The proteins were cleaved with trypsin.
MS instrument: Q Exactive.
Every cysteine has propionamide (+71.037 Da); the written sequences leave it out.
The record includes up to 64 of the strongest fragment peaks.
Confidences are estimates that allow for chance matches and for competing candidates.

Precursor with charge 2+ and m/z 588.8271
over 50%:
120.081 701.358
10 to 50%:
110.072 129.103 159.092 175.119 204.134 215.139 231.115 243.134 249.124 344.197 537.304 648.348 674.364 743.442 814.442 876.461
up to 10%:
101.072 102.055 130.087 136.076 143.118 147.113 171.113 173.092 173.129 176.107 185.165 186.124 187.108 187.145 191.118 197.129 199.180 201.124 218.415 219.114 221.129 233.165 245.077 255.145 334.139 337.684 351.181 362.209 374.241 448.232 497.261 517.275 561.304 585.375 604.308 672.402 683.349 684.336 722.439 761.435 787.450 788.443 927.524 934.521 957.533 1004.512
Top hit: ELFLHYGIGK
Reliability: almost certain
Alternatives: none
Molecular formula: C57H85N13O14; Calculated monoisotopic mass: 1175.6339 Da; Bonds covered: 7 of 9; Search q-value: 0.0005
Explained peaks: 102.055 a1, 110.072 H immonium, 120.081 F immonium, 129.103 y1-H2O, 130.087 y1-NH3, 136.076 Y immonium, 147.113 y1, 186.124 y2-H2O, 187.108 y2-NH3, 204.134 y2, 215.139 a2, 243.134 b2, 337.684 y6^2+, 362.209 a3, 374.241 y4, 537.304 y5, 674.364 y6, 787.450 y7, 934.521 y8
Likely co-fragmented peptide: FTILPSPTGSR (2+), giving 175.119 y1, 249.124 b2, 517.275 y5, 604.308 y6, 701.358 y7, 814.442 y8, 927.524 y9